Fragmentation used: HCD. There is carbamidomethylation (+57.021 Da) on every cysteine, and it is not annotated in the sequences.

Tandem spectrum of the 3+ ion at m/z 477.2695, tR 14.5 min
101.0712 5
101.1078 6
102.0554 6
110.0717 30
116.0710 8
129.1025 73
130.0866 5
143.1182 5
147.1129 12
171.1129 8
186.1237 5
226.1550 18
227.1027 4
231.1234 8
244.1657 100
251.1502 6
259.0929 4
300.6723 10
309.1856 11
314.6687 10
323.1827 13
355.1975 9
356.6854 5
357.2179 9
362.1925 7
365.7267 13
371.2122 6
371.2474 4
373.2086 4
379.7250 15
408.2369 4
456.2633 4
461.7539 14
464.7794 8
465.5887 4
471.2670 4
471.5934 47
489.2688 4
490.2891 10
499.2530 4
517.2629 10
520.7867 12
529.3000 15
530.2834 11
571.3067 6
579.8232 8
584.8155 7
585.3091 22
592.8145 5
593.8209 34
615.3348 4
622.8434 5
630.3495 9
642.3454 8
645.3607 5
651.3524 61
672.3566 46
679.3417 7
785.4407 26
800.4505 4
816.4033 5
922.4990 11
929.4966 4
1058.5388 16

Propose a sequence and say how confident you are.
#1 KGGKHHLGLEEPK | 0.99

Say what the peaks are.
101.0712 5 unknown
101.1078 6 a1
102.0554 6 E immonium
110.0717 30 H immonium
116.0710 8 unknown
129.1025 73 y1-H2O
130.0866 5 y1-NH3
143.1182 5 int(LG-CO)
147.1129 12 y1
171.1129 8 int(LG)
186.1237 5 b2
226.1550 18 y2-H2O
227.1027 4 int(EP)
231.1234 8 unknown
244.1657 100 y2
251.1502 6 int(HL)
259.0929 4 int(EE)
300.6723 10 unknown
309.1856 11 unknown
314.6687 10 b6-NH3++
323.1827 13 b6++
355.1975 9 y3-H2O
356.6854 5 unknown
357.2179 9 unknown
362.1925 7 unknown
365.7267 13 unknown
371.2122 6 b7-NH3++
371.2474 4 unknown
373.2086 4 y3
379.7250 15 b7++
408.2369 4 b8++
456.2633 4 b9-NH3++
461.7539 14 y8++
464.7794 8 b9++
465.5887 4 unknown
471.2670 4 precursor-H2O+++
471.5934 47 precursor-NH3+++
489.2688 4 unknown
490.2891 10 b5-H2O
499.2530 4 unknown
517.2629 10 unknown
520.7867 12 b10-NH3++
529.3000 15 b10++
530.2834 11 y9++
571.3067 6 unknown
579.8232 8 unknown
584.8155 7 b11-H2O++
585.3091 22 b11-NH3++
592.8145 5 unknown
593.8209 34 b11++
615.3348 4 y5
622.8434 5 y11++
630.3495 9 unknown
642.3454 8 b12++
645.3607 5 b6
651.3524 61 y12++
672.3566 46 y6
679.3417 7 unknown
785.4407 26 y7
800.4505 4 unknown
816.4033 5 unknown
922.4990 11 y8
929.4966 4 unknown
1058.5388 16 unknown